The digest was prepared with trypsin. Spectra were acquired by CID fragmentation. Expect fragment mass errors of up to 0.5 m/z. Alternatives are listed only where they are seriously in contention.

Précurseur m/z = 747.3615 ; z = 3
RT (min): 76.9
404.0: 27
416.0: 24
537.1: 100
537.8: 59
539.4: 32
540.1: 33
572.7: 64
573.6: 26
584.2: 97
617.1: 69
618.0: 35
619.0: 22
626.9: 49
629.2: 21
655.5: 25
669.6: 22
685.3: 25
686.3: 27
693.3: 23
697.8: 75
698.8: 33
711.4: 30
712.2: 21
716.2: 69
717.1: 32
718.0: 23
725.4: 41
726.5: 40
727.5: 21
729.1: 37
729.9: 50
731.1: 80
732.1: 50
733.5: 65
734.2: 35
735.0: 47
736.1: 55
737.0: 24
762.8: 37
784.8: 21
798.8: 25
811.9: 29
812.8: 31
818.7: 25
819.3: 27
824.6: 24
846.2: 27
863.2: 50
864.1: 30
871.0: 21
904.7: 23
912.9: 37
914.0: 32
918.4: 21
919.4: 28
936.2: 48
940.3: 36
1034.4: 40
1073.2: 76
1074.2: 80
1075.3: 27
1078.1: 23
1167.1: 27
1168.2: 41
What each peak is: {"y3 +NDR": 404.0, "y5 +NV": 617.1, "y6 +V": 716.2, "y9 +PLF": 1073.2, "y10^2 +A": 572.7, "y12^2 +SY": 697.8, "y13^2 +A": 733.5, "y14^2 +M": 798.8, "y16^2 +VE": 912.9, "b4": 416.0, "b8": 846.2, "b11^2 +SYA": 584.2, "b14^2 +PLF": 762.8, "b15^2 +V": 812.8, "y7 or y15^2": 863.2, "y5 M+1": 618.0, "y6 M+1": 717.1}
What it could be:
  NSDVVEMASYAPLFVNVNDR | firm, 99%
Modifications: none | Elemental formula: C97H150N26O33S | Precursor error: +2.1 ppm | Share of listed intensity explained: 34% | Order not fixed by the main ion series: N1-V4, V5-E6, S9-Y10, P12-F14, N16-V17, N18-R20